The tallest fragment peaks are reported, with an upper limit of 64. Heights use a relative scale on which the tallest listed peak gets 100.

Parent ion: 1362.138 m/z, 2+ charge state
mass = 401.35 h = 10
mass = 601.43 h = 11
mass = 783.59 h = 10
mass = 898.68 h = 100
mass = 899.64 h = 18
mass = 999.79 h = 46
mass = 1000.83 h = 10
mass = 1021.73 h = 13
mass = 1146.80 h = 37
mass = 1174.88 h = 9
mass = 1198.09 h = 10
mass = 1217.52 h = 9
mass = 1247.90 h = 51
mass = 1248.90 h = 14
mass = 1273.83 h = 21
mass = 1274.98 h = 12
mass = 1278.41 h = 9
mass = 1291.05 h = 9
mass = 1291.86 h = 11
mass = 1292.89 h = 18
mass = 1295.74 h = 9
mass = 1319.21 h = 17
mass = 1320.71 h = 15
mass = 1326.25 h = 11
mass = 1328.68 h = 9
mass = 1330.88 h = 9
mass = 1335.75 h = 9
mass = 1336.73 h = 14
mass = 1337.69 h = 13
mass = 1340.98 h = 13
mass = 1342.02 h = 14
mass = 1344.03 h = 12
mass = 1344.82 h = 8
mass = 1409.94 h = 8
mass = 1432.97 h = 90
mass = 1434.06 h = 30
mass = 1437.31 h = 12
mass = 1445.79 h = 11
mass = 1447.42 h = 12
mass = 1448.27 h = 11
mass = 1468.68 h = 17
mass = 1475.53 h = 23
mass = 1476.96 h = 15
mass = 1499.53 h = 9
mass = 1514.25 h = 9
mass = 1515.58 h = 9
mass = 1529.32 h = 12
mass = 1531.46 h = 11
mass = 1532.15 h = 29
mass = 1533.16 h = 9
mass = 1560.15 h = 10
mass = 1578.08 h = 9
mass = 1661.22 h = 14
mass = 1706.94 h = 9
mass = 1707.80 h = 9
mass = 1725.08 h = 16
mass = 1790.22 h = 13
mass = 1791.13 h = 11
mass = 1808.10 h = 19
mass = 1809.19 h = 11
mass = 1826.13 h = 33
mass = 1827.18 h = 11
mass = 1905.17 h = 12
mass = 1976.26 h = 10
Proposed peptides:
* EEQIFTADEEVGQTFTPSIAEPER - high
Modified residues: none
Molecular formula: C118H179N29O45
Calculated mass: 2722.2610 Da
Cleavages seen: 9 of 23
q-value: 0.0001
Measured neutral mass: 2722.261 Da
Stretches of unproven order: E1-T6, A7-D8, G12-Q13, P17-R24
Explained peaks: 898.68 -> y8, 999.79 -> y9, 1146.80 -> y10, 1247.90 -> y11, 1432.97 -> y13, 1532.15 -> y14, 1661.22 -> y15, 1790.22 -> y16, 1976.26 -> y18, 1291.86 -> b11, 1476.96 -> b13, 1578.08 -> b14, 1725.08 -> b15, 1826.13 -> b16, 783.59 -> y7-H2O, 1174.88 -> b10-H2O, 1273.83 -> b11-H2O, 1330.88 -> b12-H2O, 1808.10 -> b16-H2O, 1905.17 -> y17 or b17-H2O, 899.64 -> y8 iso1, 1000.83 -> y9 iso1, 1248.90 -> y11 iso1, 1274.98 -> b11-H2O iso1, 1434.06 -> y13 iso1, 1533.16 -> y14 iso1, 1791.13 -> y16 iso1, 1809.19 -> b16-H2O iso1, 1827.18 -> b16 iso1

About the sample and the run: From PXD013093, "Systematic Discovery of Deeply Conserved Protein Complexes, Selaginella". The sample comes from Selaginella moellendorffii. Sample details: run type: fraction series; material: green tissue; extract: native protein extract, size exclusion chromatography; fraction: SEC fraction 20. Enzymatic digestion was performed using trypsin. Which instrument? Orbitrap Fusion Lumos. MS2 resolution: low (0.5 m/z tolerance).